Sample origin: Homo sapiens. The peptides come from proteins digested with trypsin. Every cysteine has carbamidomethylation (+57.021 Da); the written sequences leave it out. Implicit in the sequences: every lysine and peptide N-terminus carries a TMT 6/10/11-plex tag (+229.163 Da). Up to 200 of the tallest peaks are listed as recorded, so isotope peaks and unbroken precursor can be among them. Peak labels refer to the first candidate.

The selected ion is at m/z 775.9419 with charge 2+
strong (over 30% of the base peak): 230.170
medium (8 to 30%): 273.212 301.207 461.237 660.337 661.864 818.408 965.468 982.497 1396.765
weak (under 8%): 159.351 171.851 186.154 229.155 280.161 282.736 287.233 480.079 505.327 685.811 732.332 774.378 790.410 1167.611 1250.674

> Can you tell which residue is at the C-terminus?
It is leucine or isoleucine (L/I).

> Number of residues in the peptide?
It has 10 residues.

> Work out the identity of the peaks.
229.155,y_2
230.170,tag ion
273.212,a_1
301.207,b_1
461.237,b_2
660.337,b_4
661.864,b_8^2+
790.410,a_6
818.408,b_6
965.468,b_7
1250.674,y_9

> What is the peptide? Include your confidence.
ACAQGTFKPL, probability 0.99